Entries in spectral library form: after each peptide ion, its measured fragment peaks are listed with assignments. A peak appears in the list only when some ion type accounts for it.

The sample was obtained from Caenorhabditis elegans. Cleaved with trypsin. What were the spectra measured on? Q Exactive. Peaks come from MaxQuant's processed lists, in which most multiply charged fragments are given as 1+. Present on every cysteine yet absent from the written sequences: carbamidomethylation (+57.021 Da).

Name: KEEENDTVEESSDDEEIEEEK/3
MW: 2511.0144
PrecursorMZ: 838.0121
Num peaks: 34
147.113 17 y1
189.087 3 internal DT-28
199.071 6 internal DT-18
201.123 7 internal TV
217.081 5 internal DT
229.118 4 internal VE
231.097 6 internal EE-28
240.135 6 b2-18
241.082 25 internal EE-18
245.075 4 internal DE
258.144 27 b2
259.092 36 internal EE
276.155 22 y2
387.187 36 b3
405.198 18 y3
423.679 3 b7(2+)
464.204 9 b8-18(2+)
516.228 27 b4
534.240 59 y4
647.327 45 y5
728.278 4 b6-17
745.300 22 b6
776.363 33 y6
828.333 58 b7-18
846.354 54 b7
905.404 12 y7
927.405 4 b8-18
945.414 100 b8
1020.438 47 y8
1074.453 61 b9
1135.450 32 y9
1222.492 55 y10
1309.507 33 y11
1438.570 12 y12
Est. probability: 99%

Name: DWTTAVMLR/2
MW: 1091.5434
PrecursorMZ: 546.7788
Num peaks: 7
175.119 22 y1
274.117 83 a2
284.100 22 b2-18
518.314 23 y4
589.348 27 y5
690.405 22 y6
791.441 100 y7
Est. probability: 99%